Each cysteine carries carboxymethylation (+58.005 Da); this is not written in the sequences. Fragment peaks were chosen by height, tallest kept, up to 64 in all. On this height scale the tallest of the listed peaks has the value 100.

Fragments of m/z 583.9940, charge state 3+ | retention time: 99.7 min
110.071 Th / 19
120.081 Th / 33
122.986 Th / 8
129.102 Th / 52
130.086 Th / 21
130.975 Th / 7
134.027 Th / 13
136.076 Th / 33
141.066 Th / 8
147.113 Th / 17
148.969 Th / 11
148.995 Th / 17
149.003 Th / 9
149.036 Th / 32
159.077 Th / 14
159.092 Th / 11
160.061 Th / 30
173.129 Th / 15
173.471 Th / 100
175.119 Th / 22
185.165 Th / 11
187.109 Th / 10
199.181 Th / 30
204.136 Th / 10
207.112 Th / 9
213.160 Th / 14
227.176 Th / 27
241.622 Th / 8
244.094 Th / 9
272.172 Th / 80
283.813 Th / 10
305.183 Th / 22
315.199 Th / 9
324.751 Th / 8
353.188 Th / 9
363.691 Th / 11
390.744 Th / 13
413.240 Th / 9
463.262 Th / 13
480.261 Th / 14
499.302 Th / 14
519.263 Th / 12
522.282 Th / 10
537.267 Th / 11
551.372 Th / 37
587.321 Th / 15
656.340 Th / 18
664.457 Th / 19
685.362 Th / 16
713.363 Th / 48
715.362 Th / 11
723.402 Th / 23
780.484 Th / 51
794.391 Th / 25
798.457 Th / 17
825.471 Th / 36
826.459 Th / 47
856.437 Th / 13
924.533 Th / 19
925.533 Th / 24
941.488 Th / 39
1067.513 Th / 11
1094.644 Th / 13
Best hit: LRAPIICVLGHVDTGK
Reliability: confident
Modifications: only the fixed ones
Molecular formula: C77H132N22O22S
Precursor error: -0.3 ppm
Share of listed intensity explained: 33%
Backbone bonds with an ion: 9 of 15
Taxon: Homo sapiens
Order not shown by the fragments: L1-I5, H11-D13
Labelled peaks:
| m/z | ion |
|---|---|
| 129.102 | y1-H2O |
| 713.363 | y7 |
| 826.459 | y8 |
| 551.372 | b5 |
| 825.471 | b7 |
| 723.402 | b13++ |
| 305.183 | y3 |
| 130.086 | y1-NH3 |
| 924.533 | b8 |
| 110.071 | imm H |
| 664.457 | b6 |
| 656.340 | y6 |
| 147.113 | y1 |
| 1094.644 | b10 |
| 463.262 | y9++ |
| 187.109 | y2-NH3 |
| 204.136 | y2 |
| 413.240 | b7++ |

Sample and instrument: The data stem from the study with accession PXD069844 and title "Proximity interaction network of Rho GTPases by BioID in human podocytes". Organism(s): Homo sapiens. Experimental condition: material: immortalized podocytes, streptavidin pulldown; treatment: BioID bait Cdc42; genotype: wild type. Proteins were subjected to digestion with trypsin. Analysis was carried out on Orbitrap Fusion.